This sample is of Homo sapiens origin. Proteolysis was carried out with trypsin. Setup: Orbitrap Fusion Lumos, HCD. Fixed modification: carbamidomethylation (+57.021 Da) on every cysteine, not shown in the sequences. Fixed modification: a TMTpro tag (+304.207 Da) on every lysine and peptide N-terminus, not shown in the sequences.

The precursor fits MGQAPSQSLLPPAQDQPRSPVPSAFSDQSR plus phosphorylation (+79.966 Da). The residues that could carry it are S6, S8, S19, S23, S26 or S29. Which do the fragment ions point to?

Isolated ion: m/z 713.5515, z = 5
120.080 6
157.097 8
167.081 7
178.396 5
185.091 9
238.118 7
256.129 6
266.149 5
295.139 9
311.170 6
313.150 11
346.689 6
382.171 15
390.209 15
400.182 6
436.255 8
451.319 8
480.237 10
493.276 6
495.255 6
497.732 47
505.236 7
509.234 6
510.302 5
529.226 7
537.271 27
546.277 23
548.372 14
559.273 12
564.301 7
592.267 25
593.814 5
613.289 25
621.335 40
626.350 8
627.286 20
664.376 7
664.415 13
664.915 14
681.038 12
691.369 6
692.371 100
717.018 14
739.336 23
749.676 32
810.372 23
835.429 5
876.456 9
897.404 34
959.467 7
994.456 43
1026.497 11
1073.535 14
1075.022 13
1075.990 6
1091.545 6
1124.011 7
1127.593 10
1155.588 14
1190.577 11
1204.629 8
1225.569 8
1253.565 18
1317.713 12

Localized to S19: MGQAPSQSLLPPAQDQPRS[+79.9663]PVPSAFSDQSR. The site that agrees with y9 2+ at 497.732, y8 at 897.404 and y9 at 994.456 is S19 and not S23. y9 2+ at 497.732, y8 at 897.404 and y9 at 994.456: consistent with S19, not with S26. The ions y9 2+ at 497.732, y8 at 897.404 and y9 at 994.456 fit S19 and not S29.

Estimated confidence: 99%
Assigned peaks: 692.371 b4 | 497.732 y9 2+ | 994.456 y9 | 621.335 b3 | 897.404 y8 | 749.676 y20 3+ | 592.267 y5 | 810.372 y7 | 739.336 y6 | 390.209 y3 | 1073.535 b8-H2O | 1075.022 y20-H3PO4 2+ | 1317.713 b10 | 313.150 internal PSQ | 1190.577 y11 | 1026.497 y19-H3PO4 2+ | 185.091 internal PS | 876.456 b6 | 295.139 internal PSQ-H2O | 436.255 b1 | 1204.629 b9 | 626.350 internal PSQSLL | 157.097 internal PS-CO | 664.376 a4 | 167.081 internal PS-H2O | 238.118 internal APS-H2O | 505.236 y4 | 1124.011 y20 2+ | 509.234 internal PPAQD | 1091.545 b8 | 120.080 immonium F | 256.129 internal APS | 400.182 internal PSQS | 493.276 b2 | 266.149 internal PPA